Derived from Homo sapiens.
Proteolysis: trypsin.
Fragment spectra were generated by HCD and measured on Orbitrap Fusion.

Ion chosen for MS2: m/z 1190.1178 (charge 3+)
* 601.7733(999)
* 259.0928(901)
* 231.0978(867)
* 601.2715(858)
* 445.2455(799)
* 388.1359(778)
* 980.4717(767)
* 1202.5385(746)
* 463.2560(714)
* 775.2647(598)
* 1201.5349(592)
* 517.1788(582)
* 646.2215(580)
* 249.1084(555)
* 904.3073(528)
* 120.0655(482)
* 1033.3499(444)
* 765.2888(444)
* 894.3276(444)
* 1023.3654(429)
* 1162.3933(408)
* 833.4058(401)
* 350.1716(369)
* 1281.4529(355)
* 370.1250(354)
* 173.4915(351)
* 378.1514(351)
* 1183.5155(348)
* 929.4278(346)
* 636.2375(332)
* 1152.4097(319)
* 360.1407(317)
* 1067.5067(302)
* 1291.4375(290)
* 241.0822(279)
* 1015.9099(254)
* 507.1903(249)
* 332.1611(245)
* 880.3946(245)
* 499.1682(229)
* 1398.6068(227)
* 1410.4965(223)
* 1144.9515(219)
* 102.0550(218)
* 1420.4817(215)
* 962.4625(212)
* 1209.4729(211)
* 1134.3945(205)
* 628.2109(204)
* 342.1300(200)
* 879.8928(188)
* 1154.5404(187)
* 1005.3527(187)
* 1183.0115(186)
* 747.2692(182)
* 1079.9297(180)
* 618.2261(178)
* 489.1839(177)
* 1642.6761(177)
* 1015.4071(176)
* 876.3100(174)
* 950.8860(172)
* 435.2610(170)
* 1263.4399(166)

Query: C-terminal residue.
That is threonine (T).

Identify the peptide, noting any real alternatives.
VYSLPDGTFSSDEDEEEEEEEEEEEEEEET
How sure: 0.99
Also possible: n/a

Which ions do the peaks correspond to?
259.0928: internal EE, 231.0978: y2-H2O, 445.2455: b4-H2O, 388.1359: internal EEE, 980.4717: b9, 463.2560: b4, 517.1788: internal EEEE, 249.1084: y2, 120.0655: y1, 894.3276: y7, 1023.3654: y8, 833.4058: b8, 350.1716: b3, 1281.4529: y10, 370.1250: internal EEE-H2O, 378.1514: y3, 636.2375: y5, 1152.4097: y9, 360.1407: y3-H2O, 1067.5067: b10, 241.0822: internal EE-H2O, 507.1903: y4, 332.1611: b3-H2O, 1398.6068: b13, 1410.4965: y11, 102.0550: y1-H2O, 962.4625: b9-H2O, 1134.3945: y9-H2O, 1154.5404: b11, 1005.3527: y8-H2O, 747.2692: y6-H2O, 618.2261: y5-H2O, 489.1839: y4-H2O, 1642.6761: b15, 876.3100: y7-H2O, 435.2610: a4, 1263.4399: y10-H2O

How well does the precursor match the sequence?
From the calculated m/z, 1190.1149, an error of +2.5 ppm follows.

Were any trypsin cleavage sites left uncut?
Zero.

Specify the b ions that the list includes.
b3, b4, b8, b9, b10, b11, b13 and b15.

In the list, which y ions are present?
y1, y2, y3, y4, y5, y7, y8, y9, y10 and y11.